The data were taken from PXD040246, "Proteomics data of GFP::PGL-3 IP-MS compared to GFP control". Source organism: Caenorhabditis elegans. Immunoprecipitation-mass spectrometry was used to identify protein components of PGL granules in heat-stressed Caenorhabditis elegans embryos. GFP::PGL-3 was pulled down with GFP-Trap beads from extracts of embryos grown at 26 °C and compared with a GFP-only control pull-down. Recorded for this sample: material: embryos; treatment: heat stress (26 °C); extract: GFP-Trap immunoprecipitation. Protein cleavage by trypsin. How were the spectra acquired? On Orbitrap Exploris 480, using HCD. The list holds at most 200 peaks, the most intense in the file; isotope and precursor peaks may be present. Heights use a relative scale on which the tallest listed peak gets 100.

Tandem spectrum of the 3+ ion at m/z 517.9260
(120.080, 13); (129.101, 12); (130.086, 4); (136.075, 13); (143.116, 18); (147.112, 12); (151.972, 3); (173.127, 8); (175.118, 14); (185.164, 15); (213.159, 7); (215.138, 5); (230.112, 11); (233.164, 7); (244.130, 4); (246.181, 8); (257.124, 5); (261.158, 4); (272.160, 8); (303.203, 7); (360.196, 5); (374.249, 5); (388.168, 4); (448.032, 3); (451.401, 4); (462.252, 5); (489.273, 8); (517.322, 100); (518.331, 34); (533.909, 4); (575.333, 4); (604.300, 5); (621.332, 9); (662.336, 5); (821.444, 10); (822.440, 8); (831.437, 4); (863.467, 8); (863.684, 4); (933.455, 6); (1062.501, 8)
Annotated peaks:
175.118 y(1)
120.080 immonium F
230.112 b(2)
1062.501 y(9)
489.273 y(4)
933.455 y(8)
604.300 y(5)
374.249 y(3)
Top hit: TQFLESELDDAKR
Estimated probability: 0.99
Close rivals: none
Elemental formula: C66H106N18O25; Calculated mass: 1550.7577 Da; Precursor error: -1.0 ppm; Share of listed intensity explained: 17%; Bond coverage: 7 of 12; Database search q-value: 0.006; Species: Caenorhabditis elegans; Precursor neutral mass: 1550.756 Da